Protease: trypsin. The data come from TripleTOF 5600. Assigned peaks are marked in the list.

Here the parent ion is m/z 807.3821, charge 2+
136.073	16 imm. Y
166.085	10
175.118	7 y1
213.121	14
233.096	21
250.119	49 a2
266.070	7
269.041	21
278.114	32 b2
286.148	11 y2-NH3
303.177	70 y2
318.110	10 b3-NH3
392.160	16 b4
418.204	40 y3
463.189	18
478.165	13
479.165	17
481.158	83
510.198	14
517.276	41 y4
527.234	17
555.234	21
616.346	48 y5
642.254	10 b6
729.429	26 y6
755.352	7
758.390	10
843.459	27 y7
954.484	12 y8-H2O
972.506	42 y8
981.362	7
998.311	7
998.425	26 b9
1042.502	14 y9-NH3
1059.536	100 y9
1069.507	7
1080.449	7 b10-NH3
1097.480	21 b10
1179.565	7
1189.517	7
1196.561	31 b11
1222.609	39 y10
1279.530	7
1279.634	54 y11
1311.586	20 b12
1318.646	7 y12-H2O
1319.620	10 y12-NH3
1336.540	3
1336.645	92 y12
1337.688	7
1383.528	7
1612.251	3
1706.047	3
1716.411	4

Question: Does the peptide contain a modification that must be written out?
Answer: No, nothing to report.

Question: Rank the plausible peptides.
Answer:
  NYGGYSENIVVDQR	very high

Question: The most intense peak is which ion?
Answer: Identity of m/z 1059.536: y9 - the last 9 residues (SENIVVDQR), charge 1+.

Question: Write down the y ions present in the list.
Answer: y1, y2, y3, y4, y5, y6, y7, y8, y9, y10, y11 and y12.

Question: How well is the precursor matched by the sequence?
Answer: Since the calculated m/z is 807.3814, the error works out to +0.9 ppm.